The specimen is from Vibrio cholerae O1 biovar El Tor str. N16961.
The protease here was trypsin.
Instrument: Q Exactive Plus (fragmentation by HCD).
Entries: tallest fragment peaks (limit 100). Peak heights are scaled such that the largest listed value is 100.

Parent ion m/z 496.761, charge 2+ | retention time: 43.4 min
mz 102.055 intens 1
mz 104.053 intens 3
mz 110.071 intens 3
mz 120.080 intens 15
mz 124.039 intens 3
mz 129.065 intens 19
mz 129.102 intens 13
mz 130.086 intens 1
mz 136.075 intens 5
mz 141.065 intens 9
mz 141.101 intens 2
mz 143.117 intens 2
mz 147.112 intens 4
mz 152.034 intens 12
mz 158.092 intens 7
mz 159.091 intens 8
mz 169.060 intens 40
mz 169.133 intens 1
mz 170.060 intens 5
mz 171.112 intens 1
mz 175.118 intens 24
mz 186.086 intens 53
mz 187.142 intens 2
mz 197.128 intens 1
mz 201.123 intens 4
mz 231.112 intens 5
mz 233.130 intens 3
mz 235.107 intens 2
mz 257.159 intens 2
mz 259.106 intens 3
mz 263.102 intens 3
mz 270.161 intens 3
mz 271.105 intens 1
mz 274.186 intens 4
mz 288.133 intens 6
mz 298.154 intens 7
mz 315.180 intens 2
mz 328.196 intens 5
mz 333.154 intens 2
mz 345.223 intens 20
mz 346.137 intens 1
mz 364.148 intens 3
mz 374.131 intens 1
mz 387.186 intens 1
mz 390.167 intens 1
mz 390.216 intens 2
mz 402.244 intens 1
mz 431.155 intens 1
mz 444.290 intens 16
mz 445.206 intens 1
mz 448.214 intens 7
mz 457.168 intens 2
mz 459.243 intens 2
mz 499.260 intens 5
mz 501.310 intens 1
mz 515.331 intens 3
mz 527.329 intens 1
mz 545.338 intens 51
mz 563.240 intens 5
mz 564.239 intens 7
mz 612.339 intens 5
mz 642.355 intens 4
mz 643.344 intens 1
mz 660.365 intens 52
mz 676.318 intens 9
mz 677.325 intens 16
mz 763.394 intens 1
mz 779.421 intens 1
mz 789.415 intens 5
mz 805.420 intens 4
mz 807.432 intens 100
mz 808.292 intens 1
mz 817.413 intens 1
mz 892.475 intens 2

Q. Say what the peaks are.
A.
| m/z | ion |
|---|---|
| 120.080 | immonium F |
| 143.117 | internal VA-CO |
| 158.092 | a2 |
| 169.060 | b2-NH3 |
| 171.112 | internal VA |
| 175.118 | y1 |
| 186.086 | b2 |
| 201.123 | internal TV |
| 235.107 | internal FD-CO |
| 257.159 | y2-NH3 |
| 263.102 | internal FD |
| 274.186 | y2 |
| 328.196 | y3-NH3 |
| 333.154 | b3 |
| 345.223 | y3 |
| 346.137 | internal FDT-H2O |
| 364.148 | internal FDT |
| 387.186 | internal DTVA |
| 431.155 | b4-NH3 |
| 444.290 | y4 |
| 459.243 | y8-H2O²⁺ |
| 527.329 | y5-H2O |
| 545.338 | y5 |
| 642.355 | y6-H2O |
| 643.344 | y6-NH3 |
| 660.365 | y6 |
| 789.415 | y7-H2O |
| 807.432 | y7 |

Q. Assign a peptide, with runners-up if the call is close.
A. GQFDTVAVR, 0.99

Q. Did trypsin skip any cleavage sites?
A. None.

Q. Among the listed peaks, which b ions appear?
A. b2 and b3.